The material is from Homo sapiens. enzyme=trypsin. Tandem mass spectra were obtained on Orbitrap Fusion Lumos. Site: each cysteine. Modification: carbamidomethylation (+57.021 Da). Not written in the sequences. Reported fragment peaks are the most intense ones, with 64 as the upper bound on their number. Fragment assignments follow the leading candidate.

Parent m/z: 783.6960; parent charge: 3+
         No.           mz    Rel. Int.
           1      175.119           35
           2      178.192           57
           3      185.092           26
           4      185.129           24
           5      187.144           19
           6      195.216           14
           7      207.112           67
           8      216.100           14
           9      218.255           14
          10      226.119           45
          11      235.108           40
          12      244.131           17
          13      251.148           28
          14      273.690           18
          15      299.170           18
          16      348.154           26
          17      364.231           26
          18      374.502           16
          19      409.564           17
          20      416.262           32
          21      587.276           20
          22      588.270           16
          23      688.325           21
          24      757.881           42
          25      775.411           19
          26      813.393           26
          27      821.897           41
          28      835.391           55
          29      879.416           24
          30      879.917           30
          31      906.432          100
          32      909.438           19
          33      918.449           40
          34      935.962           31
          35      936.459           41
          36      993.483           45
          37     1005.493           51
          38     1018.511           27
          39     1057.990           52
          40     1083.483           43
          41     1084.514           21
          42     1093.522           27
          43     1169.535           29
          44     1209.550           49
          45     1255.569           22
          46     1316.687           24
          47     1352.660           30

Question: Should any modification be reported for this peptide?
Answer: No, nothing to report.

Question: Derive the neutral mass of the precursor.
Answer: The value is 2348.066 Da, the product of (m/z − 1.00728) and 3.

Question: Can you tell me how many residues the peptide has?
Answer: Its length is 20 residues.

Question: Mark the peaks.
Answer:
| m/z | ion |
|---|---|
| 207.112 | a2 |
| 835.391 | b15-H2O²⁺ |
| 1057.990 | y18²⁺ |
| 993.483 | y17²⁺ |
| 757.881 | y13²⁺ |
| 936.459 | y16²⁺+i |
| 821.897 | y14²⁺ |
| 235.108 | b2 |
| 918.449 | y8 |
| 175.119 | y1 |
| 416.262 | y3 |
| 935.962 | y16²⁺ |
| 879.917 | y15²⁺+i |
| 1093.522 | y19²⁺ |
| 813.393 | y14-NH3²⁺ |
| 879.416 | y15²⁺ |
| 1084.514 | y19-H2O²⁺ |

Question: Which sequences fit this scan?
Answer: YAEDLDQPERDVAANMDQIR
ID confidence: firm, 99%

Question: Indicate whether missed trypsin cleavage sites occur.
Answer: Missed sites: 1, after R10.

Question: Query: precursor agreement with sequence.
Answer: Theoretical m/z = 783.6974, thus error = -1.8 ppm.

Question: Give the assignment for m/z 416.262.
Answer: m/z 416.262 is due to y3, that is, the last 3 residues (QIR), charge 1+.